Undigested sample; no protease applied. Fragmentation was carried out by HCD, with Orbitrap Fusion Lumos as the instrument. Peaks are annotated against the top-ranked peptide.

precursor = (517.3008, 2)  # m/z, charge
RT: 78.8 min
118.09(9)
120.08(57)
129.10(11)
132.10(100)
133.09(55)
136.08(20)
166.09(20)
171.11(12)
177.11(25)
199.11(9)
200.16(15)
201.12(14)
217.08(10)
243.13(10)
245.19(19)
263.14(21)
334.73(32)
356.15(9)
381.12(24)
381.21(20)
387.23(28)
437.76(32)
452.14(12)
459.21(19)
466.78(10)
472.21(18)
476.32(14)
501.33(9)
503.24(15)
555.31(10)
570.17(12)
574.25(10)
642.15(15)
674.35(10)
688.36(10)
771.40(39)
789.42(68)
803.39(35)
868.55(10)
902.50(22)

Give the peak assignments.
y1 = 132.10; y2 = 245.19; y8++ = 466.78; b2 = 199.11; b5 = 555.31; b7 = 789.42; b8 = 902.50; b7-H2O = 771.40; a2 = 171.11; internal PDKLSF = 688.36; immonium F = 120.08

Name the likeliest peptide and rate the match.
TPDKLSFIL (very likely)

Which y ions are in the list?
y1, y2 and y8.